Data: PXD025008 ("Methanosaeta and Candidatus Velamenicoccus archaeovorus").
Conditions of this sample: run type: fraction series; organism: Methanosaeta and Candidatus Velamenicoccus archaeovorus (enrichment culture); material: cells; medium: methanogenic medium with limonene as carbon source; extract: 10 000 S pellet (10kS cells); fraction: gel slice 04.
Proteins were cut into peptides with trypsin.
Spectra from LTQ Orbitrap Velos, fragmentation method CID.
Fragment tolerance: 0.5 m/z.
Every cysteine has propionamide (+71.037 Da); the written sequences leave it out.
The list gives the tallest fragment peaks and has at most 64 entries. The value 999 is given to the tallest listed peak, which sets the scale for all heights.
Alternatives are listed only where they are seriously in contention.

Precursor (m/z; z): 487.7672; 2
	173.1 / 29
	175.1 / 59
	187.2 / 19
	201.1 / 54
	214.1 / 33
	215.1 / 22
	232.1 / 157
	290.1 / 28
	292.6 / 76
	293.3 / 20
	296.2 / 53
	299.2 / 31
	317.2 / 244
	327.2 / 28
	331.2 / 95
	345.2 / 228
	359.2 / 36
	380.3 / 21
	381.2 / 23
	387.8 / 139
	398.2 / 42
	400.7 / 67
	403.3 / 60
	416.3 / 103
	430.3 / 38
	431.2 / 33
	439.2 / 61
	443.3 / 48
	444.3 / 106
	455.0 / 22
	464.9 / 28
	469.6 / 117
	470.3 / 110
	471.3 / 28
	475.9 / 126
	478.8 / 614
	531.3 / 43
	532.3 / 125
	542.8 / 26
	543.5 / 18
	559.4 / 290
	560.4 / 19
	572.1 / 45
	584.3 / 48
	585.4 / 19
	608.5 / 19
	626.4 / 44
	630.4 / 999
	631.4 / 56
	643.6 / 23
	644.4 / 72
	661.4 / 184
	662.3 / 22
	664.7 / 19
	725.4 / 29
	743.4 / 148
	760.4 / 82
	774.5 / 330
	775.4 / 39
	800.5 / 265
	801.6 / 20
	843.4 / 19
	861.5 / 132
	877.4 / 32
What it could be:
1. SSGIADLVGR - firm
Modifications: none | Elemental formula: C40H71N13O15 | Error: +0.6 ppm | Matched intensity: 58% | Backbone bonds with an ion: 5 of 9
Peak identities:
232.1	b3 or y2
317.2	a4
327.2	b4-H2O
331.2	y3
345.2	b4
398.2	b5-H2O
416.3	b5
444.3	y4
478.8	p-H2O 2+
531.3	b6
559.4	y5
560.4	y5 iso1
626.4	b7-H2O
630.4	y6
631.4	y6 iso1
644.4	b7
743.4	y7 or b8
800.5	y8
801.6	y8 iso1